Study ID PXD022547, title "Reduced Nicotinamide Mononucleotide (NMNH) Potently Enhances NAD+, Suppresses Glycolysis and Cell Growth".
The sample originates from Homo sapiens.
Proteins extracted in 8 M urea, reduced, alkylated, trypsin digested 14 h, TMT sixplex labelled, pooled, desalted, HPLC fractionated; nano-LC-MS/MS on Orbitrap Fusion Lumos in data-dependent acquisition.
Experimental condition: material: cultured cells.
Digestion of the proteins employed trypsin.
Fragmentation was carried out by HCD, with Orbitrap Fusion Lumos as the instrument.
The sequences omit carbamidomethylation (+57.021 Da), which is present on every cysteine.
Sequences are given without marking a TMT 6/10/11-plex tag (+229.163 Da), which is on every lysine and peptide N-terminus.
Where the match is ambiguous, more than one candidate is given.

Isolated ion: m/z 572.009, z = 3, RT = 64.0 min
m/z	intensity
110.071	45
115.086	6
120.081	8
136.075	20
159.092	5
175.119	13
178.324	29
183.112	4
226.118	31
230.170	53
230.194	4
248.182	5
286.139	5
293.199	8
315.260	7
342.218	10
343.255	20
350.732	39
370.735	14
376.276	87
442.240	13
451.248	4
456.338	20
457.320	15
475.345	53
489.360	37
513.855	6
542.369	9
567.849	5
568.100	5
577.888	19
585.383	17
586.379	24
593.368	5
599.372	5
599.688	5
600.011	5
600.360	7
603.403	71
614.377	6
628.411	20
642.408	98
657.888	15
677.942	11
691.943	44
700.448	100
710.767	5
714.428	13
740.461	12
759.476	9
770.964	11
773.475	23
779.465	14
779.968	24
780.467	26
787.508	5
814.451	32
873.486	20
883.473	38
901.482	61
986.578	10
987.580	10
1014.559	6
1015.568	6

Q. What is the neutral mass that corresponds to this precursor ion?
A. 1713.005 Da, which is the difference m/z − 1.00728 multiplied by 3.

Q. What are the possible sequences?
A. ILEDNSIPQVK 99%

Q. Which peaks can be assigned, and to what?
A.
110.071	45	?
115.086	6	?
120.081	8	?
136.075	20	?
159.092	5	?
175.119	13	?
178.324	29	?
183.112	4	?
226.118	31	internal PQ
230.170	53	intact tag
230.194	4	?
248.182	5	?
286.139	5	?
293.199	8	?
315.260	7	a1
342.218	10	y4-NH3^2
343.255	20	b1
350.732	39	y4^2
370.735	14	?
376.276	87	y1
442.240	13	?
451.248	4	?
456.338	20	b2
457.320	15	?
475.345	53	y2
489.360	37	?
513.855	6	?
542.369	9	?
567.849	5	?
568.100	5	?
577.888	19	?
585.383	17	b3
586.379	24	y3-NH3
593.368	5	?
599.372	5	?
599.688	5	?
600.011	5	?
600.360	7	?
603.403	71	y3
614.377	6	?
628.411	20	?
642.408	98	?
657.888	15	?
677.942	11	?
691.943	44	?
700.448	100	?
710.767	5	?
714.428	13	?
740.461	12	?
759.476	9	?
770.964	11	?
773.475	23	?
779.465	14	?
779.968	24	?
780.467	26	?
787.508	5	?
814.451	32	b5
873.486	20	a6
883.473	38	b6-H2O
901.482	61	b6
986.578	10	a7
987.580	10	a7 13C
1014.559	6	b7
1015.568	6	b7 13C

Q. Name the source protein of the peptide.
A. Pyruvate dehydrogenase E1 component subunit beta, mitochondrial (PDHB, P11177), residues 337 to 347.

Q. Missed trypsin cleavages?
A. Zero missed sites.

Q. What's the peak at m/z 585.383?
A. The peak at m/z 585.383 is the ion b3, which here means the first 3 residues (ILE), charge 1+.